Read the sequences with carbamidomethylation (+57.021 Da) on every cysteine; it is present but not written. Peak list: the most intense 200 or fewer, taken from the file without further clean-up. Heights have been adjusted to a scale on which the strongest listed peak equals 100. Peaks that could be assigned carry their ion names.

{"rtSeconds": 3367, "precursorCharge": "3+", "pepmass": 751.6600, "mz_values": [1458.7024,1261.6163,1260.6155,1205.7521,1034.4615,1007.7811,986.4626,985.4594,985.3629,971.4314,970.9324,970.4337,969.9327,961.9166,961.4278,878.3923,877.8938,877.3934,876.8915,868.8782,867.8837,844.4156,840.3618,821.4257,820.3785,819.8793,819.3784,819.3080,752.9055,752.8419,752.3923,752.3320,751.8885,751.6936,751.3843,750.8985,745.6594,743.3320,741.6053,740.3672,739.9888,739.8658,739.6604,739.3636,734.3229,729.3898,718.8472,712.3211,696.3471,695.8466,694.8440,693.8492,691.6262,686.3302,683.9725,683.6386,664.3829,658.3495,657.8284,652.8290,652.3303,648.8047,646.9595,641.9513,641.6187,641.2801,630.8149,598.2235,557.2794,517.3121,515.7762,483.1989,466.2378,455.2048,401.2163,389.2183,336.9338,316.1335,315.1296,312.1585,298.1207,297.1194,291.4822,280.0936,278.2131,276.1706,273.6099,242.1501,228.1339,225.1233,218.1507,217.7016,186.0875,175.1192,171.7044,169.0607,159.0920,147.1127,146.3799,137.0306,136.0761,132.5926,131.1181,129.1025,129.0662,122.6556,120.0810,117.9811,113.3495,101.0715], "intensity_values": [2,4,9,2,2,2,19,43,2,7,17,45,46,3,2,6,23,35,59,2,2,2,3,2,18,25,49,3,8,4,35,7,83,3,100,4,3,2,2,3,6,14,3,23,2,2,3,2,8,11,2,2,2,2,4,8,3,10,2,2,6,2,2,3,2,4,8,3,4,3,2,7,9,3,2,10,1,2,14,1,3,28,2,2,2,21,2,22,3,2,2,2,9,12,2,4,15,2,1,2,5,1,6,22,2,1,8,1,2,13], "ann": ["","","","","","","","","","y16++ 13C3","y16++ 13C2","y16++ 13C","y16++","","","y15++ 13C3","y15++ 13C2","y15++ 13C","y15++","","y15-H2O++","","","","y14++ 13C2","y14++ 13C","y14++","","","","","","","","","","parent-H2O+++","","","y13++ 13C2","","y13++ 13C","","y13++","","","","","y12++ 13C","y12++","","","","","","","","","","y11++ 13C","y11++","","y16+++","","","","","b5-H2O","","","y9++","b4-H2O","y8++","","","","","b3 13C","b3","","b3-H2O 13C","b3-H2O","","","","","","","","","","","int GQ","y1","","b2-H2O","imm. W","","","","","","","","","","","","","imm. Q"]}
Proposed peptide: EGQWDCSSCLVRNEANATR (probable, 90%)
PTMs: only the fixed ones
Mass error: -5.2 ppm
From protein: E3 SUMO-protein ligase RanBP2 (RANBP2, P49792)
Position in protein: 1544-1562
Order not shown by the fragments: E1-Q3, C9-L10, R12-T18

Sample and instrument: Organism(s): Homo sapiens. Experimental condition: strain: K562; material: nuclear fraction; extract: total protein; method: nanoLC-MS/MS Q Exactive Plus, data-dependent. Digestion enzyme: trypsin. Fragmentation by HCD.